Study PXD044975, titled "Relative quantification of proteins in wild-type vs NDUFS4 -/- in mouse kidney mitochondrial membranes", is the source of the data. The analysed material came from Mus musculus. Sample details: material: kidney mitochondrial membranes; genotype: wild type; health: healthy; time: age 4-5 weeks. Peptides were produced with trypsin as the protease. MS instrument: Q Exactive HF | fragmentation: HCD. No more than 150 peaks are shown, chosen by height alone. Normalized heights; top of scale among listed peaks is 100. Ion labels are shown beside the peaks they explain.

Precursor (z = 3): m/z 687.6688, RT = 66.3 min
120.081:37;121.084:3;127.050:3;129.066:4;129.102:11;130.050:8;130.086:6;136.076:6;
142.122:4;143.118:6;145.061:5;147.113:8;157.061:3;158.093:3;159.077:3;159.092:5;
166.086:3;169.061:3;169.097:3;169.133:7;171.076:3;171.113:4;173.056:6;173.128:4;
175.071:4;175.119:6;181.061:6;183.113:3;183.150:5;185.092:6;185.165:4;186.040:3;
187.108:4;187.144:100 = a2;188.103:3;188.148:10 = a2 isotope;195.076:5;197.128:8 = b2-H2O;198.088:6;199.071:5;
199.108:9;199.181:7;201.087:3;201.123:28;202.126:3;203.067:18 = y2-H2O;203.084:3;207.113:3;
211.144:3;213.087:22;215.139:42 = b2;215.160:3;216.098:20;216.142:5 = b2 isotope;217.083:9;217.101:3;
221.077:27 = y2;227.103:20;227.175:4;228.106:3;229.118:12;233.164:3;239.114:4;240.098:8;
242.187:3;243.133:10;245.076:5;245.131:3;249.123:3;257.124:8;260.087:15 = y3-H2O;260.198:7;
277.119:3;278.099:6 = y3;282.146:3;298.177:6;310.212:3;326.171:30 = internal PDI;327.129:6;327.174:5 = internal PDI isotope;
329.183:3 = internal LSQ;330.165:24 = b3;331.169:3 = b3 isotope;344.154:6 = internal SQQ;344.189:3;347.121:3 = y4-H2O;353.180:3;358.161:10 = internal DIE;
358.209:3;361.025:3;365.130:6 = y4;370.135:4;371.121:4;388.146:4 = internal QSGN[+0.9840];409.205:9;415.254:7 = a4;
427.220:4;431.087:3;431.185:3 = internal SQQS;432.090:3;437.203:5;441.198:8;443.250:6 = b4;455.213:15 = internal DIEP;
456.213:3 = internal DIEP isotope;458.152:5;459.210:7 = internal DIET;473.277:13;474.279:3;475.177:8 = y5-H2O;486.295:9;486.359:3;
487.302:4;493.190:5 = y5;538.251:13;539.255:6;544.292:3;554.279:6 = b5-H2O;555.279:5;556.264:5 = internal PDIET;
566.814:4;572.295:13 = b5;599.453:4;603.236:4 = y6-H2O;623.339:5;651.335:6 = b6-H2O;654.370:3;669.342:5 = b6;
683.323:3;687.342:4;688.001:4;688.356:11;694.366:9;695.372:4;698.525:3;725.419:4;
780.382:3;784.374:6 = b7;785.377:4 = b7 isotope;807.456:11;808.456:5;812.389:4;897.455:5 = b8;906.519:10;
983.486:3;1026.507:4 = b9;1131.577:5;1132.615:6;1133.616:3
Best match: TIDIEPDIETLLSQQSGN[+0.9840]S
Confidence in the match: 98%
Other contenders: none found
Modifications: deamidation on N18 | Calculated monoisotopic mass: 2059.9797 Da | Backbone bonds with an ion: 12 of 18 | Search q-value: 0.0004 | Protein match: Glutathione peroxidase 1 (Gpx1, P11352) | Residues: 183-201 | Species: Mus musculus | Observed mass: 2059.985 Da